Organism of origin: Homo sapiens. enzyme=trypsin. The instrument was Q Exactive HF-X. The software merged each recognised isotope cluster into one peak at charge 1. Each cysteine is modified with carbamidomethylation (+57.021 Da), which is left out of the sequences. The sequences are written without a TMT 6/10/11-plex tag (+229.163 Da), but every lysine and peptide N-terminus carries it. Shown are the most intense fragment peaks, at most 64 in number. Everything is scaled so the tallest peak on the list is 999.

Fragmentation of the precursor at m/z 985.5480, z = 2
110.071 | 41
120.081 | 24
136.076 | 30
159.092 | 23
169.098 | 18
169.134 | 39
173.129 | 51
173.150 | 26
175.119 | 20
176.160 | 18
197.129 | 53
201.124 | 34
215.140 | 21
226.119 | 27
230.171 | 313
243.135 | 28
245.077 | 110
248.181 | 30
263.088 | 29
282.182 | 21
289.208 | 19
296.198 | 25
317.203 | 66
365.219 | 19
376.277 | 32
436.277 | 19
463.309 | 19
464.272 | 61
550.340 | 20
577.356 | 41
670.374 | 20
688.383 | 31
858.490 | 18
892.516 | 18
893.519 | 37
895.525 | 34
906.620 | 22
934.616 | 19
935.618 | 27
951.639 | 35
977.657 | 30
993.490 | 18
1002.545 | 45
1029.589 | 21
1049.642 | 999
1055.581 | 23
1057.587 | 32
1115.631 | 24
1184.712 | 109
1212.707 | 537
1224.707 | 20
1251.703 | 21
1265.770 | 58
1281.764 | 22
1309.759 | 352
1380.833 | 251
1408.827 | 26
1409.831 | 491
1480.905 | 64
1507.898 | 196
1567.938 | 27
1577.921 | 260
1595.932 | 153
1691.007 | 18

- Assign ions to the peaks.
  120.081 (immonium F), 136.076 (immonium Y), 169.134 (int. PV-CO), 173.129 (int. SI-CO), 197.129 (int. PV), 201.124 (int. SI), 215.140 (int. IE-CO), 230.171 (whole tag), 243.135 (int. IE), 245.077 (y2-H2O), 263.088 (y2), 289.208 (a1), 296.198 (int. PVV), 317.203 (b1), 436.277 (a2), 464.272 (b2), 577.356 (b3), 906.620 (a4), 934.616 (b4), 1049.642 (b5), 1184.712 (a6), 1212.707 (b6), 1281.764 (a7), 1309.759 (b7), 1380.833 (a8), 1408.827 (b8), 1507.898 (b9)

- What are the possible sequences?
  SFIKDYPVVSIED (99%)

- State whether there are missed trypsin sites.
  No cut occurred after K4, so the count is 1.

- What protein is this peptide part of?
  Alpha-enolase (ENO1, P06733), residues 282 to 294.

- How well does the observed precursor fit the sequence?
  Using the theoretical m/z of 985.5480, one obtains an error of 0.0 ppm.